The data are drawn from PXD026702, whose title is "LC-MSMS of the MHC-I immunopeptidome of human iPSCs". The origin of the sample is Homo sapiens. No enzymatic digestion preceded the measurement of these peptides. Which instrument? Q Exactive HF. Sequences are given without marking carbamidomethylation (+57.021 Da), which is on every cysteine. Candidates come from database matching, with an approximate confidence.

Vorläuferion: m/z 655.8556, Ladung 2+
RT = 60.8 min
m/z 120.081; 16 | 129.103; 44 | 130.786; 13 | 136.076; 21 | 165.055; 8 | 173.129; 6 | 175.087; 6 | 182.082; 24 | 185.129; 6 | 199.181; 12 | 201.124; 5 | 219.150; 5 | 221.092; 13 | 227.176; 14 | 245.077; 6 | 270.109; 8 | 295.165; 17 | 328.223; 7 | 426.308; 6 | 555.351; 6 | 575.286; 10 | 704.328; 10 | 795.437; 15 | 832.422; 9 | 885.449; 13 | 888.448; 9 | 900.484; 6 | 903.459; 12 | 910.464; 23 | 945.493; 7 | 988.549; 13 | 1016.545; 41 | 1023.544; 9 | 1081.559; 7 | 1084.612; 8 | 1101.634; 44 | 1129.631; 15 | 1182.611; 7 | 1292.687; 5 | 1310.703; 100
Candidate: KTDMVEKALLY [secure]
Molecular formula: C59H99N13O18S
Theoretical neutral mass: 1309.6952 Da
Error: +1.1 ppm
Matched intensity: 58%
Cleavages seen: 8 of 10
Protein's organism: Homo sapiens
Measured neutral mass: 1309.697 Da
Residues the ladder does not order: D3-V5
Ion assignments: 182.082 (y1), 295.165 (y2), 1081.559 (y9), 1182.611 (y10), 575.286 (b5), 704.328 (b6), 832.422 (b7), 903.459 (b8), 1016.545 (b9), 1129.631 (b10), 885.449 (b8-H2O), 988.549 (a9), 1101.634 (a10), 1310.703 (precursor), 426.308 (int KALL), 136.076 (imm Y)